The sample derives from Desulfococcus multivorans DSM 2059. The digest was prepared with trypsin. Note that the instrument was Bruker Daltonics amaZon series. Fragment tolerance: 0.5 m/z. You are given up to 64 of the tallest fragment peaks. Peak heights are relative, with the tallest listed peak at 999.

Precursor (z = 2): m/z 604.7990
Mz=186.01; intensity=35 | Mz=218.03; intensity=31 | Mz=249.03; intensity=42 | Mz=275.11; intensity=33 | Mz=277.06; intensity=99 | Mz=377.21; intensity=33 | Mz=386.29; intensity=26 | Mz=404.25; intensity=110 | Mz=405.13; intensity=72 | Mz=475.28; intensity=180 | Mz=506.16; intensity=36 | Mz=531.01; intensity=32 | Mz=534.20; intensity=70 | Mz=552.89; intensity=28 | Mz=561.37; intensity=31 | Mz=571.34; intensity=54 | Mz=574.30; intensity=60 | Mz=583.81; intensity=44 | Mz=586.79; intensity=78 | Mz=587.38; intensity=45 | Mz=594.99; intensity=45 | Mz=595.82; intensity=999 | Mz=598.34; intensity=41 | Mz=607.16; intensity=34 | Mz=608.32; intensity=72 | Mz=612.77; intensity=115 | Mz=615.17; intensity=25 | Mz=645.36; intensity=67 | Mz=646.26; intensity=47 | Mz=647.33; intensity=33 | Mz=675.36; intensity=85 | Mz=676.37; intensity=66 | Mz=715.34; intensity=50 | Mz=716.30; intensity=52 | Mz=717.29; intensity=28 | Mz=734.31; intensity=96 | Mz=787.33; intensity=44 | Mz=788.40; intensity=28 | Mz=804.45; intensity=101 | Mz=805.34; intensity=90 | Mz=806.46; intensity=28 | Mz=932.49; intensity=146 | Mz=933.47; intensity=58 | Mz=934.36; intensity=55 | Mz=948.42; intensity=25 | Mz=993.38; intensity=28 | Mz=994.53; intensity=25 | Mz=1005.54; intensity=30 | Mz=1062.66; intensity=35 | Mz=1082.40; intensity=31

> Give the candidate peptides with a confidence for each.
FEGAETVAEQK
Match confidence: 0.99

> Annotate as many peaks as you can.
ion	m/z
precursor-H2O++	595.82
y4	475.28
y9	932.49
y3	404.25
y7	804.45
b2	277.06
b7	734.31
y6	675.36
b4	405.13
b5	534.20
y5	574.30
y9 M+1	933.47
b9	934.36
b7-H2O	716.30
a2	249.03
a5	506.16
y2	275.11
a4	377.21
b7-H2O M+1	717.29

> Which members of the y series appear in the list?
y2, y3, y4, y5, y6, y7 and y9.

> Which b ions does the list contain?
b2, b4, b5, b7 and b9.